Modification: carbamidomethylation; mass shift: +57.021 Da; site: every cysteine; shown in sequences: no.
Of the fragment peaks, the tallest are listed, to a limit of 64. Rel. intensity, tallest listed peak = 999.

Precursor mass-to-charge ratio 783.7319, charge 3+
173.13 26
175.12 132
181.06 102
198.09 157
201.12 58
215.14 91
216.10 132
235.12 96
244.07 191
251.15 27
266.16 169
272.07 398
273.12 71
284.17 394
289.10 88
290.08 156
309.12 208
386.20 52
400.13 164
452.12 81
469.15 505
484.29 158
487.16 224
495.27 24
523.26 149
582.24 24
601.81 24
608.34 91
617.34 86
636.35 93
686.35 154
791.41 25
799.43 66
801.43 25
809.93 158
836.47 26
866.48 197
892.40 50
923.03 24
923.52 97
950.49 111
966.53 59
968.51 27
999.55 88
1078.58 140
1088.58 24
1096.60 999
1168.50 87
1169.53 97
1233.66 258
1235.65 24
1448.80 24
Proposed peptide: ECQSLLTNGIHPTVISDSLHK (0.99)
Modified residues: only the fixed ones
Chemical formula: C100H165N29O34S
Calculated mass: 2348.1794 Da
Mass error: -2.4 ppm
Intensity explained: 68%
Bond coverage: 12 of 20
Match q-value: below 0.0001
Precursor neutral mass: 2348.174 Da
Residues whose order the peaks leave open: E1-C2, T7-I10, T13-V14, S16-D17, S18-L19, H20-K21
Explained peaks: [(173.13, "int(SL-CO)"), (198.09, "int(QS-H2O)"), (201.12, "int(SL)"), (215.14, "int(LT)"), (216.10, "int(QS)"), (235.12, "int(HP)"), (251.15, "int(IH)"), (266.16, "y2-H2O"), (272.07, "b2-H2O"), (273.12, "int(TNG)"), (284.17, "y2"), (289.10, "int(CQ)"), (290.08, "b2"), (386.20, "int(LTNG)"), (400.13, "b3-H2O"), (484.29, "y4"), (487.16, "b4-H2O"), (617.34, "y11++"), (686.35, "y6"), (799.43, "y7"), (809.93, "y15++"), (866.48, "y16++"), (923.03, "y17++"), (966.53, "y18++"), (999.55, "y9"), (1078.58, "y10-H2O"), (1096.60, "y10"), (1233.66, "y11")]

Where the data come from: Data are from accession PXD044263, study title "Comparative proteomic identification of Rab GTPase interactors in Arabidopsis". The origin of the sample is Arabidopsis thaliana. The study sought candidate interactors of post-Golgi Rab GTPases in Arabidopsis roots. GFP-tagged RAB-A5c, RAB-A2a and RAB-G3f were pulled down with anti-GFP beads from crosslinked microsomes, with untagged wild-type Col-0 plants as control, about three replicates per line. Interactor lists were ranked by comparing the proteomes. Digest: trypsin. Run on Q Exactive.